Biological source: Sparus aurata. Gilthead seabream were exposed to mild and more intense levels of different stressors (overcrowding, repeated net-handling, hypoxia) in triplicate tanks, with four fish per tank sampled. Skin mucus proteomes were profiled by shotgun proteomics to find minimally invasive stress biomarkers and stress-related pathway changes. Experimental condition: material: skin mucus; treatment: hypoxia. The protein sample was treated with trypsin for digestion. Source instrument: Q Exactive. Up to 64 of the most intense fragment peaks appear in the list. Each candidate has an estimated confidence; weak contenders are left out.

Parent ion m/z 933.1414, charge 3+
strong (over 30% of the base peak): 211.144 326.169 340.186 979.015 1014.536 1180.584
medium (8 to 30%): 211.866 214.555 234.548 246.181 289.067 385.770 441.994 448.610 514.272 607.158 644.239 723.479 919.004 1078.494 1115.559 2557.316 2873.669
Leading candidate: DLPLESDAPSSPVIYPRDEVELEVK
Posterior probability: 60%
Also possible: -
Peak identities:
| m/z | ion |
|---|---|
| 340.186 | internal-PLE |
| 979.015 | y17(2+) |
| 1014.536 | y18(2+) |
| 326.169 | b3 |
| 1115.559 | y20(2+) |
| 246.181 | y2 |